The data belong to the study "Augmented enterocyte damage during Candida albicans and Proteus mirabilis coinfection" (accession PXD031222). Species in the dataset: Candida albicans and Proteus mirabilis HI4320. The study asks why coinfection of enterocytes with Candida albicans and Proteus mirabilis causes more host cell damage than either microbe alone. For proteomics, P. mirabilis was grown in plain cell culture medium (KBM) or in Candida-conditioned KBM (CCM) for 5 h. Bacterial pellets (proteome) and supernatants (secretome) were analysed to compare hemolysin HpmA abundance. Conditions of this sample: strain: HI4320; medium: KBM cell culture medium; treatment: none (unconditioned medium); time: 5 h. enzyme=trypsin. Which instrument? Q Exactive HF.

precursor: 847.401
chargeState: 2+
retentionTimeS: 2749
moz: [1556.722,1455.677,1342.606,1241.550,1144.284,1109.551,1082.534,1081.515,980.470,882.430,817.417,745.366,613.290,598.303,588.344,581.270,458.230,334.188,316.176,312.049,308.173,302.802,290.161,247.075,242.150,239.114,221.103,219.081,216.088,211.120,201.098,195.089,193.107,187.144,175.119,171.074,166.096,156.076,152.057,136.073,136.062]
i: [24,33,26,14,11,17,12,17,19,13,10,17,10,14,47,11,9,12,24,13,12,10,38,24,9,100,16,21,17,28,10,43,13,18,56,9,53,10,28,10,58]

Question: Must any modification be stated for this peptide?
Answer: Yes, the peptide is modified: carbamidomethylation on C5.

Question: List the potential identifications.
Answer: HTLTC[+57.0215]TYNDLNSVR (99%)

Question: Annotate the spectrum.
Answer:
  136.073 Imm-Y
  175.119 y1
  211.120 a2
  221.103 b2-H2O
  239.114 b2
  334.188 b3-H2O
  458.230 y4-NH3
  588.344 y5
  817.417 y7
  980.470 y8
  1081.515 y9
  1241.550 y10
  1342.606 y11
  1455.677 y12
  1556.722 y13

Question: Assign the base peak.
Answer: Assignment for m/z 239.114: b2, i.e. the first 2 residues (HT), charge 1+.

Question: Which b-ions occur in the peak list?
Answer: b2.